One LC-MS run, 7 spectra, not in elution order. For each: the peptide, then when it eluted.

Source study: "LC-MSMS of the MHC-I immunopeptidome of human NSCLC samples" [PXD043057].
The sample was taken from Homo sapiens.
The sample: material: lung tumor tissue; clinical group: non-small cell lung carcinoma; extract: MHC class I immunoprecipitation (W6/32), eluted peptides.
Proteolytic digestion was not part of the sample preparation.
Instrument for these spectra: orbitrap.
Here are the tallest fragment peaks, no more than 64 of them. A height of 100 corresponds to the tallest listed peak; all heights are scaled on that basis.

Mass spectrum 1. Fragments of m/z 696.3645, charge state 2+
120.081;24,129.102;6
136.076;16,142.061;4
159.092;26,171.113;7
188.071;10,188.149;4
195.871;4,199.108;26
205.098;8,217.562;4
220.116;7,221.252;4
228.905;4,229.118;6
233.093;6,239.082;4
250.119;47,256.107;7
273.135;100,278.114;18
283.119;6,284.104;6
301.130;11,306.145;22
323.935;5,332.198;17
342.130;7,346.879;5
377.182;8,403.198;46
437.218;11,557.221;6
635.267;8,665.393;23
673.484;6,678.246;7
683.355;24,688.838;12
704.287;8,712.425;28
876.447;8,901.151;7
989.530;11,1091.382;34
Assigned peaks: y1 at 205.098, y2 at 306.145, y3 at 403.198, b2 at 278.114, b3 at 377.182, b5 at 635.267, b7 at 876.447, b8 at 989.530, a2 at 250.119, Imm-Y at 136.076, Imm-W at 159.092
Call: NYVEEKLIPTW - 0.99
RT (min): 95.3

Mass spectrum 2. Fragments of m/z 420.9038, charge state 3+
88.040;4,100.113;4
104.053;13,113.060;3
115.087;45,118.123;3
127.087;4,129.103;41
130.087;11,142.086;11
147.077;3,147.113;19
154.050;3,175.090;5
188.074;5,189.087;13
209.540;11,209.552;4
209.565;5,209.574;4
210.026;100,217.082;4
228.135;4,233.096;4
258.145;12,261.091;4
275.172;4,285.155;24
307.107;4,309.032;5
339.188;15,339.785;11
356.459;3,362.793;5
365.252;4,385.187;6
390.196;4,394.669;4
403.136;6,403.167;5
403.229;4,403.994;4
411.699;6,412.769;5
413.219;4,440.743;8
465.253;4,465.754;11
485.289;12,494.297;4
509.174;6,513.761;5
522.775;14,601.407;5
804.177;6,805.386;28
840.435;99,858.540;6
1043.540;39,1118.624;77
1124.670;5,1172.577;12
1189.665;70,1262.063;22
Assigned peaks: y1 at 147.113, y2 at 275.172, y5 at 601.407, y6++ at 365.252, y7 at 858.540, y8++ at 494.297, y9 at 1118.624, y10 at 1189.665, b4 at 403.167, y1-H2O at 129.103, y1-NH3 at 130.087, y2-NH3 at 258.145, y8-H2O++ at 485.289, a2 at 115.087, Imm-M at 104.053
Call: AAMEEKKVVQK - 0.99
RT (min): 14.9

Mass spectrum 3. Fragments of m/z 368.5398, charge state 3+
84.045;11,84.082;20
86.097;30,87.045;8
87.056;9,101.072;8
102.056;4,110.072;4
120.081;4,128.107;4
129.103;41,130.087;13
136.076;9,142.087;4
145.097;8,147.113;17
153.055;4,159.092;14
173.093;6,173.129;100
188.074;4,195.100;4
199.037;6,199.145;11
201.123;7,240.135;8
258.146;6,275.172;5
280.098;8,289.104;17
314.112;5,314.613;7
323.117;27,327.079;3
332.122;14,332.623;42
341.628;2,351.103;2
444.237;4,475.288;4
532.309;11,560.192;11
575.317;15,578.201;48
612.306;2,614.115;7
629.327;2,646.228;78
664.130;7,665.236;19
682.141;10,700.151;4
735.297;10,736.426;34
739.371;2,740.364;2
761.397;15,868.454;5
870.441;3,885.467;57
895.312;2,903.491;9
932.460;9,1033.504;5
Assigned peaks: y1 at 147.113, y2 at 275.172, y4 at 475.288, y5 at 532.309, y8 at 903.491, b2 at 201.123, b6 at 629.327, y1-H2O at 129.103, y1-NH3 at 130.087, y2-NH3 at 258.146, a2 at 173.129, Imm-Q-NH3 at 84.045, Imm-K-NH3 at 84.082, Imm-L/I at 86.097, Imm-Q at 101.072
Call: SIQDKGSIQK - 0.99
Likely co-fragmented peptide: ATGNWGDQKK [z=3] - b2 at 173.093, y5 at 575.317, y6 at 761.397, y8 at 932.460, y9 at 1033.504
RT (min): 16.7

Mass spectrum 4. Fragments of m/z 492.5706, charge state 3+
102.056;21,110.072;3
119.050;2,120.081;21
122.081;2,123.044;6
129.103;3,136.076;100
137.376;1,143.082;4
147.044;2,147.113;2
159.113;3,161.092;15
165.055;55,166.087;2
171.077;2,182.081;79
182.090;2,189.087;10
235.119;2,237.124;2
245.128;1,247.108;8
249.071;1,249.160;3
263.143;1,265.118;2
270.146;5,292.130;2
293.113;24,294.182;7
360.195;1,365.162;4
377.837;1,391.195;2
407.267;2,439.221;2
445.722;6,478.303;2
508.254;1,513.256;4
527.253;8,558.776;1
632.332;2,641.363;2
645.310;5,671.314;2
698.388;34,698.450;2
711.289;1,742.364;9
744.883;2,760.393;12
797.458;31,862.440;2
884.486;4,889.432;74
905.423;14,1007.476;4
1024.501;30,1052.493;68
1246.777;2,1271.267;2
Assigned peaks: y1 at 182.081, b2 at 245.128, b5 at 632.332, b6 at 760.393, b7 at 889.432, b8 at 1052.493, y2-H2O at 293.113, a8 at 1024.501, internal PH at 235.119, internal HLQE at 508.254, internal PHHLQE at 742.364, Imm-E at 102.056, Imm-H at 110.072, Imm-F at 120.081, Imm-Y at 136.076
Call: FPHHLQEYIEY - 0.99
RT (min): 72.5

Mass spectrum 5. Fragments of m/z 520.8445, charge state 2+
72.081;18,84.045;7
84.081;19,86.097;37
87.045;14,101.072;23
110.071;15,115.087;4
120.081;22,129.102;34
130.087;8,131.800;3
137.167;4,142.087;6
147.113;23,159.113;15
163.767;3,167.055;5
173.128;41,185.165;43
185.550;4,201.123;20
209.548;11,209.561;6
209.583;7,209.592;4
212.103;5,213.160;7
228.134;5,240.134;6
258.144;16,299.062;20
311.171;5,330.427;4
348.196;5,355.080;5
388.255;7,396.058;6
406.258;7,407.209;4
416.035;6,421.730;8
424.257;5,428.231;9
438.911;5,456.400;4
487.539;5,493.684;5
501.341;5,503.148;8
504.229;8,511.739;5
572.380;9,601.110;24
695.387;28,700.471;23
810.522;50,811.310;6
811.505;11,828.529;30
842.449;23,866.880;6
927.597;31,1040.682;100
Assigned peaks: y1 at 147.113, y3 at 388.255, y4 at 501.341, y5 at 572.380, y6 at 700.471, y7 at 828.529, y8 at 927.597, b2 at 213.160, y1-H2O at 129.102, y1-NH3 at 130.087, y2-NH3 at 258.144, y7-NH3 at 811.505, y7-NH3++ at 406.258, a2 at 185.165, precursor at 1040.682, Imm-V at 72.081, Imm-Q-NH3 at 84.045, Imm-K-NH3 at 84.081, Imm-L/I at 86.097, Imm-Q at 101.072
Call: LVQKAILQK - 0.99
RT (min): 33.3

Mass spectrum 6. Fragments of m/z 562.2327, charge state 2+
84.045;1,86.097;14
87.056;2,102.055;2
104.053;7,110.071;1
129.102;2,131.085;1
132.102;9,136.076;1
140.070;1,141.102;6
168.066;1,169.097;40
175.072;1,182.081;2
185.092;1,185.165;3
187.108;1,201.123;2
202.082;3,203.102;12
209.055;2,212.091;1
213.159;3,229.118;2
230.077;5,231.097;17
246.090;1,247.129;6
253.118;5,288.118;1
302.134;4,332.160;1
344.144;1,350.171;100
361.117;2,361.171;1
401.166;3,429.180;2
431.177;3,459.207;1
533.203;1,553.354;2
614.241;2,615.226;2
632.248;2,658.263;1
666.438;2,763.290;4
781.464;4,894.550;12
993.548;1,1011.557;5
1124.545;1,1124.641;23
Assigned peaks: y1 at 132.102, y2 at 247.129, y3 at 361.171, b2 at 231.097, b3 at 302.134, b4 at 431.177, b6 at 632.248, b7 at 763.290, y2-H2O at 229.118, y3-NH3 at 344.144, b6-H2O at 614.241, b6-NH3 at 615.226, a2 at 203.102, internal AES at 288.118, internal MND at 361.117, Imm-E-H2O at 84.045, Imm-L/I at 86.097, Imm-N at 87.056, Imm-E at 102.055, Imm-M at 104.053
Call: TEAESNMNDL - 0.99
RT (min): 46.2

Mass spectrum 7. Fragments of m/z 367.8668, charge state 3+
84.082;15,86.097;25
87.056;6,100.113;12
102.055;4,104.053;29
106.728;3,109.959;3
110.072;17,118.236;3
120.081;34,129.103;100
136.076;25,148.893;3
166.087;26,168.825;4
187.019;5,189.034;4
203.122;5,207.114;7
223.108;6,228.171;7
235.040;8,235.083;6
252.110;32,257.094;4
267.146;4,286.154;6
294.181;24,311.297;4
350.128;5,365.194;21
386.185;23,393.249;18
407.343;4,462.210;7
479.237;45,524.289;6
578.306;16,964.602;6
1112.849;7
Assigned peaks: y1 at 166.087, y2 at 294.181, y3 at 393.249, y4 at 524.289, b2 at 252.110, b3 at 365.194, b4 at 479.237, b5 at 578.306, b2-NH3 at 235.083, b4-NH3 at 462.210, a1 at 87.056, internal VK at 228.171, Imm-K-NH3 at 84.082, Imm-L/I at 86.097, Imm-M at 104.053, Imm-H at 110.072, Imm-F at 120.081
Call: NHINVMVKF - 0.99
RT (min): 72.1